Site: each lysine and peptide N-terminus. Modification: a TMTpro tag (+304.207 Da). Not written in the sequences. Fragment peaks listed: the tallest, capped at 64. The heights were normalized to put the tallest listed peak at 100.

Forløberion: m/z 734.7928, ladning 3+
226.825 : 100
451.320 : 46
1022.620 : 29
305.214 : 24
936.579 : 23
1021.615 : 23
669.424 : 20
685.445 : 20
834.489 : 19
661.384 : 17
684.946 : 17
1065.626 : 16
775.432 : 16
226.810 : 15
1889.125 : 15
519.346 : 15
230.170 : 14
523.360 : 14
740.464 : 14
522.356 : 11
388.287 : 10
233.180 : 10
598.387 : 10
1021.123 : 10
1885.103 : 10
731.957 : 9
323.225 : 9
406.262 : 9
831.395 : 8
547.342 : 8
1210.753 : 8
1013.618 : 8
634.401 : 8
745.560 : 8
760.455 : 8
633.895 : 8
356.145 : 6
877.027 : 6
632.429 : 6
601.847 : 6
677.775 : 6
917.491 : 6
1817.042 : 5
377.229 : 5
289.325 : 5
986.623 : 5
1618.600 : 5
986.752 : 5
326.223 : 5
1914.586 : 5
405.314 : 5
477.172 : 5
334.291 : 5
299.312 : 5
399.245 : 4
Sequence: TLLSDKPVAAFK
How sure: very strong, 99%
PTMs: only the fixed ones | Mass error: -1.8 ppm | Intensity explained: 35% | Order taken from the database: S4-D5, P7-V8
Interpreted peaks: 305.21 -> cleaved tag; 406.26 -> b1; 451.32 -> y1; 519.35 -> b2; 598.39 -> y2; 632.43 -> b3; 633.90 -> b6 2+; 634.40 -> b6 2+ isotope; 669.42 -> y3; 684.95 -> y7 2+; 685.45 -> y7 2+ isotope; 731.96 -> b8 2+; 740.46 -> y4; 834.49 -> b5; 936.58 -> y6

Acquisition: The enzyme used for digestion was trypsin. Instrument used: Orbitrap Fusion Lumos.